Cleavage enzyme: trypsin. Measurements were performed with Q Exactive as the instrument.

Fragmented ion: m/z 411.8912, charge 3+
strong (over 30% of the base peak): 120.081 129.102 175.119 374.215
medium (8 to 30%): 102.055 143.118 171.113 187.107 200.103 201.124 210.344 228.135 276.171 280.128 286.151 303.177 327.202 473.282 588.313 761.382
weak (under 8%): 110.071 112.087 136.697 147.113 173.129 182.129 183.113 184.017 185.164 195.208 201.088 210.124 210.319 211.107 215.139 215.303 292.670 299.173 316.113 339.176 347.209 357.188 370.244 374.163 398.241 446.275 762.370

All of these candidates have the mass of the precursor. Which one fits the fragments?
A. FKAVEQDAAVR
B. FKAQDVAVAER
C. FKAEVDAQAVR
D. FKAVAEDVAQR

Option D: FKAVAEDVAQR. Count the b and y ions that match: 4 for A, 3 for B, 5 for C and 9 for D.

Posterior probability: 98%
What each peak is:
102.055: immonium E
112.087: immonium R-NH3
120.081: immonium F
143.118: internal AV-CO
171.113: internal AV
175.119: y1
200.103: internal AQ
201.088: internal AE
276.171: b2
286.151: y2-NH3
299.173: internal VAQ
303.177: y2
316.113: internal AED
347.209: b3
357.188: y3-NH3
370.244: internal KAVA
374.215: y3
446.275: b4
473.282: y4
588.313: y5
761.382: b7